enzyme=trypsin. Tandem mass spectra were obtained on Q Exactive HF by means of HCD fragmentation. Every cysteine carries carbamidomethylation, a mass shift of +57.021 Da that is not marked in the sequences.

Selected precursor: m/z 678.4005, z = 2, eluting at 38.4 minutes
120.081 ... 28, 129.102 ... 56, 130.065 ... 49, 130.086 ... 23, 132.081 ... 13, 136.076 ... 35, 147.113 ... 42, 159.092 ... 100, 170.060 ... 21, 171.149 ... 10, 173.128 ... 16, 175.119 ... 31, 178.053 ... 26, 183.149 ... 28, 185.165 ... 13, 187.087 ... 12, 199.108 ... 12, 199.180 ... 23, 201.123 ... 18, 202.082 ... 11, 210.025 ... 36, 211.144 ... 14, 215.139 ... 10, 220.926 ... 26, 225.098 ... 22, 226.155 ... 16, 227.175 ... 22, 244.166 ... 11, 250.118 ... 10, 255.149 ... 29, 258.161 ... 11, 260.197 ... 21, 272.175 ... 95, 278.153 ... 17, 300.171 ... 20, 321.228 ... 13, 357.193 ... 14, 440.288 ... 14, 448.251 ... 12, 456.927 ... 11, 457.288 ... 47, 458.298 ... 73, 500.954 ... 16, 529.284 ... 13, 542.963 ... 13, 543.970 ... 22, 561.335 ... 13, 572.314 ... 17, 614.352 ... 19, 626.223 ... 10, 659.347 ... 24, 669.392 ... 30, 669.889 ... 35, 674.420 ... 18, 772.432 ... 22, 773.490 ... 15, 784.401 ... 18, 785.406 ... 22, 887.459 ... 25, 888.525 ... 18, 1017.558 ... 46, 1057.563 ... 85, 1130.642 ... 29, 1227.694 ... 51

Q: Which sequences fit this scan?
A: KPIEDVLLSSVR
Estimated confidence: almost certain, 99%
Not ruled out: none

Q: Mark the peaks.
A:
| m/z | ion |
|---|---|
| 175.12 | y1 |
| 226.16 | b2 |
| 321.23 | b3-H2O |
| 448.25 | y4 |
| 561.34 | y5 |
| 614.35 | y11++ |
| 669.39 | p-H2O++ |
| 669.89 | p-NH3++ |
| 674.42 | y6 |
| 773.49 | y7 |
| 1017.56 | y9 |
| 1130.64 | y10 |
| 1227.69 | y11 |

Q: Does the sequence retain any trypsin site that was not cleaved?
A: Zero missed sites.

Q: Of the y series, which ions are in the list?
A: y1, y4, y5, y6, y7, y9, y10 and y11.

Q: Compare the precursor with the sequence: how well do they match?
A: Against the calculated m/z of 678.3983, the error is +3.3 ppm.